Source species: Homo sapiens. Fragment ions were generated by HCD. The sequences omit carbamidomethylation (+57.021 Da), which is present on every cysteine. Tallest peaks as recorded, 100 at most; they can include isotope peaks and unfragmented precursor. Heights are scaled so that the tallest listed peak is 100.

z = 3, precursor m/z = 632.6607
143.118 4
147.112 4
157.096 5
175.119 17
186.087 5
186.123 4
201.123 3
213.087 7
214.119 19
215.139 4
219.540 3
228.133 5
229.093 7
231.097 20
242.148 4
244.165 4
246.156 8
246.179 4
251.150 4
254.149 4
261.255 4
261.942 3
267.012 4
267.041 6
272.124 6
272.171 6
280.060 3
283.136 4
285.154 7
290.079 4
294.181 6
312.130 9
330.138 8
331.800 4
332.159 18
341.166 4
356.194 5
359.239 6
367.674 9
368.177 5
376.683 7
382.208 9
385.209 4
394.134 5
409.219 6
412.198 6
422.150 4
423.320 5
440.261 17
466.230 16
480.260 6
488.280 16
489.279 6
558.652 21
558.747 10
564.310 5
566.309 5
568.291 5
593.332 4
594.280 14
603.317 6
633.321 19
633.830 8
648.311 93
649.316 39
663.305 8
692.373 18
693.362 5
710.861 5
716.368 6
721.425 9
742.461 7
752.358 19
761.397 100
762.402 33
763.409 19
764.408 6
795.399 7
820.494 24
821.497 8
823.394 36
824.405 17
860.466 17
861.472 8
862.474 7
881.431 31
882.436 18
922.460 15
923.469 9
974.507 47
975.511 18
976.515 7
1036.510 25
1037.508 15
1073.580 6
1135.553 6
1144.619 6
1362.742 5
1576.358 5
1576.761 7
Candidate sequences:
  PDPGVQSAAVNVICELAR, secure
PTMs: only the fixed ones; Precursor error: +1.7 ppm; Cleavages seen: 13 of 17; From protein: AP-3 complex subunit delta-1 (AP3D1, O14617); Position in protein: 195-212; Organism: Homo sapiens; Observed mass: 1894.960 Da
Fragment annotation:
m/z 761.397: y6
m/z 648.311: y5
m/z 974.507: y8
m/z 649.316: y5+i
m/z 823.394: b9
m/z 762.402: y6+i
m/z 1036.510: b11
m/z 752.358: b8
m/z 214.119: VN internal
m/z 763.409: y6+2i
m/z 975.511: y8+i
m/z 860.466: y7
m/z 824.405: b9+i
m/z 175.119: y1
m/z 466.230: b5
m/z 488.280: y4
m/z 1037.508: b11+i
m/z 922.460: b10
m/z 594.280: b6
m/z 923.469: b10+i
m/z 382.208: PGVQ internal
m/z 861.472: y7+i
m/z 246.156: y2
m/z 663.305: b7-18
m/z 213.087: b2
m/z 862.474: y7+2i
m/z 976.515: y8+2i
m/z 795.399: a9
m/z 285.154: GVQ internal
m/z 489.279: y4+i
m/z 1073.580: y9
m/z 1144.619: y10
m/z 359.239: y3
m/z 764.408: y6+3i
m/z 356.194: AAVN internal
m/z 228.133: VQ internal
m/z 157.096: GV internal
m/z 254.149: PGV internal
m/z 242.148: AAV internal
m/z 186.123: VN-28 internal
m/z 290.079: CE internal